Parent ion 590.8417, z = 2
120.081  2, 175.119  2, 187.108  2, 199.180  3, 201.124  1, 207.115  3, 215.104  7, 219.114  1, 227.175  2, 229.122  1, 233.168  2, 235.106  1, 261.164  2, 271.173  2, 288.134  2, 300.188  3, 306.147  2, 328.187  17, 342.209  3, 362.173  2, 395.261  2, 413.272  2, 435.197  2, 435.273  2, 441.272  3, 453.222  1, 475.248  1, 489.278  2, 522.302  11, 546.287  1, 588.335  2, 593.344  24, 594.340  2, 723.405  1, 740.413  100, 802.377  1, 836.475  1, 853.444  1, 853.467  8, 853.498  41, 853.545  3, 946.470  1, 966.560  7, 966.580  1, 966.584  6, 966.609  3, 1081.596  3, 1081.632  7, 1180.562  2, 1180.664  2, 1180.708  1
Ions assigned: 175.12 y1 +R, 435.27 y3 +FI, 522.30 y4 +S, 593.34 y5 +A, 740.41 y6 +F, 853.50 y7 +I, 966.58 y8 +I, 1081.60 y9 +D, 215.10 b2 +VD, 328.19 b3 +I, 441.27 b4 +I, 588.34 b5 +F, 271.17 y2-NH3, 836.48 y7-NH3, 187.11 a2, 300.19 a3, 199.18 int(II-CO), 219.11 int(FA), 227.18 int(II), 288.13 int(FAS-H2O), 306.15 int(FAS), 120.08 imm F
Assignment: VDIIFASFIR (very high, 99%)
Modified residues: none
Chemical formula: C57H89N13O14
Error: +3.1 ppm
Neutral mass: 1179.669 Da

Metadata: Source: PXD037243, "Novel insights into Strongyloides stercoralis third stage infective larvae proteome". The sample originates from Strongyloides stercoralis. Sample conditions: material: infective third-stage larvae (iL3); time: 3 days agar plate culture; extract: RapiGest SF in TEAB lysate, tryptic digest. The proteins were cleaved with trypsin. Spectra were acquired on TripleTOF 5600.